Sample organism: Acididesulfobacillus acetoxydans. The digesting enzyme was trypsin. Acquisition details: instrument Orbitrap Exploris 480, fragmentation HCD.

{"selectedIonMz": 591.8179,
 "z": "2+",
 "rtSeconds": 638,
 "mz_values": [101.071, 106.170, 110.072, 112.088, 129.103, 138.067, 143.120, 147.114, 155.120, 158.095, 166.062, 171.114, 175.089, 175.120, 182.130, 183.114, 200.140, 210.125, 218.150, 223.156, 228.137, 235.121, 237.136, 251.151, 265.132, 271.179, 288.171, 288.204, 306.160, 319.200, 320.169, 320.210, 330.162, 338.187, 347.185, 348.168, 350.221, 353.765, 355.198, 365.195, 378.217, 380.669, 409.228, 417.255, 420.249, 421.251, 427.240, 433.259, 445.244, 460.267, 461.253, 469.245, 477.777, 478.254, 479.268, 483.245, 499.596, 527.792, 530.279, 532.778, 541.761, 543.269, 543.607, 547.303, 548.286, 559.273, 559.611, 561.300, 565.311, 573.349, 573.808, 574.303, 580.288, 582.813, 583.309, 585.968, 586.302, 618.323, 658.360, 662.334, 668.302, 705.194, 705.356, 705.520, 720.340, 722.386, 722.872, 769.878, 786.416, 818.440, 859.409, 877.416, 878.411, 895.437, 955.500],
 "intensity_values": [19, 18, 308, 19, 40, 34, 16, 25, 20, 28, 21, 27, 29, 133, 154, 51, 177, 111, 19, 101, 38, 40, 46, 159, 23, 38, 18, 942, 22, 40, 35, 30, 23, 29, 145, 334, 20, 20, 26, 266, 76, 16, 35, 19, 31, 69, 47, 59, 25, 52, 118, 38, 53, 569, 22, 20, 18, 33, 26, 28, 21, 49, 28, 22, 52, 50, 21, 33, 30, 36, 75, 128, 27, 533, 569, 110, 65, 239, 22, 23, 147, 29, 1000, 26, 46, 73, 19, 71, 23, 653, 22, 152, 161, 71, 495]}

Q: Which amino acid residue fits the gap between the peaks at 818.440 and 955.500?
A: That is a gap of 137.060, so it matches histidine (H) (residue mass 137.059).

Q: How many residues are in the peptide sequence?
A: Its length is 11 residues.

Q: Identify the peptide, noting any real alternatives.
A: QVHLSGGTDLR (prob. 99%)

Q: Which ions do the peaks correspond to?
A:
101.071,a1
110.072,Imm-H
112.088,Imm-R-NH3
158.095,y1-NH3
175.120,y1
200.140,a2
210.125,b2-H2O
223.156,internal HL-CO
228.137,b2
237.136,internal VH
251.151,internal HL
271.179,y2-NH3
288.204,y2
338.187,internal HLS
347.185,b3-H2O
348.168,b3-NH3
350.221,internal VHL
365.195,b3
460.267,b4-H2O
461.253,b4-NH3
469.245,y9-H2O 2+
478.254,y9 2+
527.792,y10 2+
547.303,b5-H2O
548.286,b5-NH3
561.300,y5
565.311,b5
582.813,precursor-H2O 2+
583.309,precursor-NH3 2+
618.323,y6
662.334,b7-NH3
705.356,y7
818.440,y8
877.416,b9-H2O
878.411,b9-NH3
895.437,b9
955.500,y9

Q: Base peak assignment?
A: Identity of m/z 705.356: y7 - the last 7 residues (SGGTDLR), charge 1+.

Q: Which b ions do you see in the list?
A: b2, b3, b5 and b9.